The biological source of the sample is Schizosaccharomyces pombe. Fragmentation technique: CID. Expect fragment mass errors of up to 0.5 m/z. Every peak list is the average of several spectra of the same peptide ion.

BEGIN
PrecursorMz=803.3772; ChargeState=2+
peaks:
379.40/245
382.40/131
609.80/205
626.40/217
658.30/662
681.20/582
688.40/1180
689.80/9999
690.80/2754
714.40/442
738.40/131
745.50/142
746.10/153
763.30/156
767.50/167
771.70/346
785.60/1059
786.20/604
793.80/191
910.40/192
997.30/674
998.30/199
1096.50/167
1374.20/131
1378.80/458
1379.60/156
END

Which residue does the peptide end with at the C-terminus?
R (arginine).

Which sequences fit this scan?
NIPANVSM[Oxidation]QQQM[Oxidation]GR - confident

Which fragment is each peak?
{"y12 2+": 689.80, "y8": 997.30, "y12": 1378.80, "y8 isotope": 998.30, "y6": 763.30}

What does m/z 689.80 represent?
Peak at m/z 689.80, assigned y12 2+: the last 12 residues (PANVSMQQQMGR), charge 2+.

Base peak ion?
What appears at m/z 689.80 is y12 2+, namely the last 12 residues (PANVSMQQQMGR), charge 2+.

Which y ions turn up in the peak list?
y6, y8 and y12.